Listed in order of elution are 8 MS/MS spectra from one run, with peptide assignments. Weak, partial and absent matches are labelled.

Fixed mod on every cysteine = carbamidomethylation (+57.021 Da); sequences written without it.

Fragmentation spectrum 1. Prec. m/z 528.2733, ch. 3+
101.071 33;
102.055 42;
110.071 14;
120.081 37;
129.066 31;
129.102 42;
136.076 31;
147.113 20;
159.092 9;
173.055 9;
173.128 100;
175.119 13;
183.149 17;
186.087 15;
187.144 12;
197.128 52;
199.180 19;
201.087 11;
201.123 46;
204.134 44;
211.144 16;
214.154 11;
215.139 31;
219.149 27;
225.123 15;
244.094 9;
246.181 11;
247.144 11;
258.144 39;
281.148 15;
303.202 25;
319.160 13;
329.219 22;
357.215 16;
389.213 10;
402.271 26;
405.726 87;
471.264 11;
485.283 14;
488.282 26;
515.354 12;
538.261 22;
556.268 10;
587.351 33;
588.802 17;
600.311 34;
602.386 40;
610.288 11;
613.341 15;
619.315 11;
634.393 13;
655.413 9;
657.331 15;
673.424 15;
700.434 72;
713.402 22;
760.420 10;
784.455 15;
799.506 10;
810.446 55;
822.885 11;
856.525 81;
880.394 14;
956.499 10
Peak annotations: 101.071 a(1), 102.055 imm. E, 129.102 y(1)-H2O, 147.113 y(1), 204.134 y(2), 214.154 a(2), 225.123 b(2)-NH3, 303.202 y(3), 402.271 y(4), 515.354 y(5), 538.261 b(5)-H2O, 556.268 b(5), 602.386 y(6), 610.288 b(6)-NH3, 655.413 y(7)-H2O, 673.424 y(7), 784.455 y(8)-H2O, 956.499 y(10)
Top hit: QIAENAGD(-h2o)EASIVVGK
Conf.: about even
Also possible: QIAENAGDE(-h2o)ASIVVGK, less likely
The peaks do not settle the modification site.

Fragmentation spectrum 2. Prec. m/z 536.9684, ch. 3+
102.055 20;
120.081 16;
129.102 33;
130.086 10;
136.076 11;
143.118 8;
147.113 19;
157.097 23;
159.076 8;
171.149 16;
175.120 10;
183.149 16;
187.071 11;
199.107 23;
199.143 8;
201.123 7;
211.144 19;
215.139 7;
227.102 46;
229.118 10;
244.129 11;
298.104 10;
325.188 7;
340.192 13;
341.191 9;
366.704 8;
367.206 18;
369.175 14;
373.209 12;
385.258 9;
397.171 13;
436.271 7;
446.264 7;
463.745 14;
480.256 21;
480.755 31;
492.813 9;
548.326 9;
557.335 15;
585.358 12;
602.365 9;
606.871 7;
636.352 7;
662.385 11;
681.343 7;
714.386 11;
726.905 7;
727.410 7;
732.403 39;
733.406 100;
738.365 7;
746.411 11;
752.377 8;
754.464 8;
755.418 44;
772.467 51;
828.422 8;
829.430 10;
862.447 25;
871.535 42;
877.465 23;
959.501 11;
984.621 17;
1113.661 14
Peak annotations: 102.055 imm. E, 129.102 a(2), 130.086 y(1)-NH3, 147.113 y(1), 157.097 b(2), 298.104 internal GEE(-h2o), 369.175 a(4), 397.171 b(4), 436.271 y(8)++, 446.264 y(4), 492.813 y(9)++, 548.326 y(10)-H2O++, 557.335 y(10)++, 602.365 y(5), 606.871 y(11)++, 662.385 y(12)++, 726.905 y(13)++, 727.410 y(13)++ M+1, 738.365 b(7), 746.411 y(14)-H2O++, 754.464 y(7)-H2O, 755.418 y(14)++, 772.467 y(7), 871.535 y(8), 984.621 y(9), 1113.661 y(10)
Top hit: VGEE(-h2o)VEIVGIRPTTK
Conf.: more likely than not
Also possible: VGE(-h2o)EVEIVGIRPTTK, less likely
The peaks do not settle the modification site.

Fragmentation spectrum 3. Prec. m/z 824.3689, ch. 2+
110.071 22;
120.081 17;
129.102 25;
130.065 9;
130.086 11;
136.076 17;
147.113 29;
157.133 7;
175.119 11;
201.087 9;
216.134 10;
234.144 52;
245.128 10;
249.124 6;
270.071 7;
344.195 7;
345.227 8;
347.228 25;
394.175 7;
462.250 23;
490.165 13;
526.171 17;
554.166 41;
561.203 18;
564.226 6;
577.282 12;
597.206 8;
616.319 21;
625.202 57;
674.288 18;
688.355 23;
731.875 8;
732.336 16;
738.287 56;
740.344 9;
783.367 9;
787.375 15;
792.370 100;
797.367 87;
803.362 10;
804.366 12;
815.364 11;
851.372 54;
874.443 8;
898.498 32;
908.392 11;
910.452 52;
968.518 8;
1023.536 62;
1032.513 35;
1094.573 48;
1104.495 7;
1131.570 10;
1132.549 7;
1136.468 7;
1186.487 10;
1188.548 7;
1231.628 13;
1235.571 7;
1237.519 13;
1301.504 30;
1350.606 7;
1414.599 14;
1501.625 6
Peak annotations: 110.071 imm. H, 129.102 y(1)-H2O, 130.086 y(1)-NH3, 136.076 imm. Y, 147.113 y(1), 216.134 y(2)-H2O, 234.144 y(2), 270.071 b(3), 347.228 y(3), 490.165 b(5)-CH4SO, 526.171 a(5), 554.166 b(5), 561.203 b(6)-CH4SO, 577.282 y(5), 597.206 a(6), 616.319 y(11)++, 625.202 b(6), 674.288 b(7)-CH4SO, 738.287 b(7), 740.344 y(6), 787.375 b(8)-CH4SO, 792.370 p-CH4SO++, 797.367 y(7), 815.364 p-H2O++, 851.372 b(8), 908.392 b(9), 910.452 y(8), 1023.536 y(9), 1094.573 y(10), 1186.487 b(11), 1231.628 y(11), 1237.519 b(12)-CH4SO, 1301.504 b(12), 1414.599 b(13), 1501.625 b(14)
Top hit: DN(-nh3)GM(ox)HALIGYDDLSK
Conf.: more likely than not
Also possible: n/a

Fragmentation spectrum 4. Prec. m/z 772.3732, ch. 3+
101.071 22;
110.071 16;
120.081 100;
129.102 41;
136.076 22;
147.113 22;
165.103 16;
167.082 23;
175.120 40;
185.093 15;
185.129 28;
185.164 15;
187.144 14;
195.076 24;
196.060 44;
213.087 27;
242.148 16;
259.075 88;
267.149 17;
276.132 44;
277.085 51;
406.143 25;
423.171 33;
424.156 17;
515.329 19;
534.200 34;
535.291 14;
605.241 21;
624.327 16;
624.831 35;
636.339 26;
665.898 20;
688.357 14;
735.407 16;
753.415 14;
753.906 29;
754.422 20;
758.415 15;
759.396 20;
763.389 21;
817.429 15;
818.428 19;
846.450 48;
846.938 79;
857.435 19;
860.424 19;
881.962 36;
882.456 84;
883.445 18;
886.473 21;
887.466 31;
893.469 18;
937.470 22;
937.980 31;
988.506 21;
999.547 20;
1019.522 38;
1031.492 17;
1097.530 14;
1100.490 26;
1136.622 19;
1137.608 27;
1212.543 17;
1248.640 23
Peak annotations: 101.071 imm. Q, 110.071 imm. H, 120.081 imm. F, 175.120 y(1), 185.129 internal IA, 213.087 b(2)-CH4SO, 242.148 internal LQ, 259.075 b(2)-H2O, 276.132 internal FQ, 277.085 b(2), 406.143 b(3)-H2O, 423.171 internal M(ox)FQ, 424.156 b(3), 515.329 y(5), 534.200 b(4)-H2O, 605.241 b(5)-H2O, 624.327 y(11)-H2O++, 624.831 y(11)-NH3++, 688.357 y(12)-H2O++, 753.906 y(13)++, 759.396 y(7), 818.428 y(14)++, 846.938 y(15)++, 882.456 y(16)++, 887.466 y(8), 937.470 y(17)-H2O++, 937.980 y(17)-NH3++, 1137.608 y(10), 1248.640 y(11)-NH3
Top hit: EM(ox)FQAGELQQHLQEN(deam)GIAVR
Conf.: about even
Also possible: EM(ox)FQAGELQQ(deam)HLQENGIAVR, less likely; EM(ox)FQAGELQ(deam)QHLQENGIAVR, less likely
The peaks do not settle the modification site.

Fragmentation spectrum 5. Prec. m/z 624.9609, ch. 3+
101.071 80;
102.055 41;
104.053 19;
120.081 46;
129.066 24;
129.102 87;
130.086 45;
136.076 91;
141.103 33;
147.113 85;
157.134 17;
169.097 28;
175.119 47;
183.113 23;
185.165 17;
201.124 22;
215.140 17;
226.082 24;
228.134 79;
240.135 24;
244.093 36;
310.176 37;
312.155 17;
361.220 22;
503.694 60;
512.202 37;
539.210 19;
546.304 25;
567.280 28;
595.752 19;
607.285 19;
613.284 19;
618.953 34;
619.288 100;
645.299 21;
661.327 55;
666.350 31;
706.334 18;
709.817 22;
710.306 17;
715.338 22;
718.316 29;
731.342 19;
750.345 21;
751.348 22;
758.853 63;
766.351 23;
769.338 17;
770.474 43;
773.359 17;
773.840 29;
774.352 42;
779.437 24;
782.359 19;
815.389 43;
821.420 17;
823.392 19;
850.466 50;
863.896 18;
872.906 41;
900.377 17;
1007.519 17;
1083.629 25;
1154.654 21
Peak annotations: 101.071 a(1), 102.055 imm. E, 129.102 y(1)-H2O, 130.086 y(1)-NH3, 136.076 imm. Y, 147.113 y(1), 183.113 internal IS-H2O, 201.124 internal IS, 226.082 b(2)-H2O, 228.134 internal QV, 244.093 b(2), 310.176 y(2), 567.280 y(4), 607.285 y(10)-NH3++, 618.953 p-H2O+++, 619.288 p-NH3+++, 666.350 y(5), 706.334 y(12)-H2O++, 715.338 y(12)++, 750.345 y(13)-NH3++, 758.853 y(13)++, 779.437 y(6), 815.389 y(14)++, 850.466 y(7), 863.896 y(15)-H2O++, 872.906 y(15)++
Top hit: QDISAQQVDALVEQYK plus a calcium ion in place of two protons (+37.947 Da), site not determined
Conf.: highly likely
Also possible: n/a

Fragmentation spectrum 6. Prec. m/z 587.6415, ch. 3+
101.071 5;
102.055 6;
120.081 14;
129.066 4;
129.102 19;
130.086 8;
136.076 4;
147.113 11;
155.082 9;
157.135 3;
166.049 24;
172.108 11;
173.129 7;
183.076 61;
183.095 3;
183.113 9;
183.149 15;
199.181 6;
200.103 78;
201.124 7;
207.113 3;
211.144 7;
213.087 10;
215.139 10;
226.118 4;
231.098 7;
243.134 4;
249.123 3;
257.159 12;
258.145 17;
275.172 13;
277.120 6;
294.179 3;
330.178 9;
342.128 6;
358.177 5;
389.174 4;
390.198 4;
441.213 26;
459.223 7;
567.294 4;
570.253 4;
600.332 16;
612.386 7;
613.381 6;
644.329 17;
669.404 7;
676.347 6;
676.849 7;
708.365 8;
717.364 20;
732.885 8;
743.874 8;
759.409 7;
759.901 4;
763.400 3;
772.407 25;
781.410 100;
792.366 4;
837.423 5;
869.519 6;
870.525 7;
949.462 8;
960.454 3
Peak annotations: 101.071 imm. Q, 129.102 y(1)-H2O, 130.086 y(1)-NH3, 147.113 y(1), 172.108 a(2), 173.129 internal TV-CO, 183.076 b(2)-NH3, 183.113 internal TV-H2O, 183.149 internal PL-CO, 200.103 b(2), 201.124 internal TV, 211.144 internal PL, 215.139 internal LT, 226.118 internal QP, 257.159 y(2)-H2O, 258.145 y(2)-NH3, 275.172 y(2), 390.198 y(3), 600.332 y(5), 676.347 y(12)++, 676.849 y(12)++ M+1, 732.885 y(13)++, 772.407 y(14)-H2O++, 781.410 y(14)++
Top hit: AQPLTVELGTLPIDQK plus a calcium ion in place of two protons (+37.947 Da), site not determined
Conf.: about even
Also possible: n/a

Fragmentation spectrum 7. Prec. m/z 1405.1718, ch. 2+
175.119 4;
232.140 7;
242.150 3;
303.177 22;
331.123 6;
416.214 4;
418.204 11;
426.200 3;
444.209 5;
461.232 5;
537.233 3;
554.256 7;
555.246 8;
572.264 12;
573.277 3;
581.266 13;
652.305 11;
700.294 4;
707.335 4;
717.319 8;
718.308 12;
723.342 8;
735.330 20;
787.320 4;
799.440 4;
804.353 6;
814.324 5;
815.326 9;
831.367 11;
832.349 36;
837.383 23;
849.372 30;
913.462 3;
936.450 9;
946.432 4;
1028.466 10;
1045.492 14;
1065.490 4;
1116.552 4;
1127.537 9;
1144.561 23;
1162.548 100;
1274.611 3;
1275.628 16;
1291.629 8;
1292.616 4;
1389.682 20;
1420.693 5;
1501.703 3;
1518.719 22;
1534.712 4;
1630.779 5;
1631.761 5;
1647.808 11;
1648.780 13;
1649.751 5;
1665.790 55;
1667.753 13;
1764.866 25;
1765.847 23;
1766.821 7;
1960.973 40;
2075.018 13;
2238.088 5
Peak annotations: 175.119 y(1), 232.140 y(2), 242.150 internal LQ, 303.177 y(3), 331.123 b(3), 416.214 a(4), 418.204 y(4), 426.200 b(4)-H2O, 444.209 b(4), 554.256 b(5)-H2O, 555.246 b(5)-NH3, 572.264 b(5), 581.266 y(5), 652.305 y(6), 707.335 a(6), 717.319 b(6)-H2O, 718.308 b(6)-NH3, 723.342 y(7), 735.330 b(6), 831.367 b(7)-H2O, 832.349 b(7)-NH3, 837.383 y(8), 849.372 b(7), 936.450 y(9), 946.432 b(8), 1028.466 b(9)-NH3, 1045.492 b(9), 1065.490 y(10), 1127.537 b(10)-NH3, 1144.561 b(10), 1162.548 y(11), 1274.611 b(11)-NH3, 1275.628 y(12), 1291.629 b(11), 1389.682 y(13), 1501.703 y(14)-NH3, 1518.719 y(14), 1534.712 b(13), 1630.779 b(14)-NH3, 1647.808 b(14), 1665.790 y(15), 1764.866 y(16), 1960.973 y(18), 2075.018 y(19), 2238.088 y(20)
Top hit: TN(deam)NLQYNPVVFENLPEVNAAYDAGR
Conf.: about even
Also possible: TNN(deam)LQYNPVVFENLPEVNAAYDAGR, about even
The peaks do not settle the modification site.

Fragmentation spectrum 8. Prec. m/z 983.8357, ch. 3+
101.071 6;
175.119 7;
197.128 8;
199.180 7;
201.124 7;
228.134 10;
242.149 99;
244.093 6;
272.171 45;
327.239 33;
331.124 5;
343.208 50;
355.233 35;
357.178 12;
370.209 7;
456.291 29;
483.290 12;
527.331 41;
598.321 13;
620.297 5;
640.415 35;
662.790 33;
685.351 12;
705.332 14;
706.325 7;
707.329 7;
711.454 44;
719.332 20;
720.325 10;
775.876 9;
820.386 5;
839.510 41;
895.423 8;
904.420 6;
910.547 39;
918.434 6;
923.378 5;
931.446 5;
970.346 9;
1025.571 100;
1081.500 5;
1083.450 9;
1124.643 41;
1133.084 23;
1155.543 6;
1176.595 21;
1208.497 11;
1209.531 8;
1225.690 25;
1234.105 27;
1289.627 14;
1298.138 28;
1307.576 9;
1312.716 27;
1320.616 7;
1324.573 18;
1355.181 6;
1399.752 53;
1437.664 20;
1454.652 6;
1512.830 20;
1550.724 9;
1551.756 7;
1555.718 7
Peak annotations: none
Top hit: none found

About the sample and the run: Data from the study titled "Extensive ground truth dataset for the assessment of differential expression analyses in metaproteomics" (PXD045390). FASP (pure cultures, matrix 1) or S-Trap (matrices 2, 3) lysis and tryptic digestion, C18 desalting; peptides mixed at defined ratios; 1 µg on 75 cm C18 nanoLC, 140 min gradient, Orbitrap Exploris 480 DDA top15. Protease for the digest: trypsin. For these measurements the instrument was Orbitrap Exploris 480 and fragmentation was done by HCD.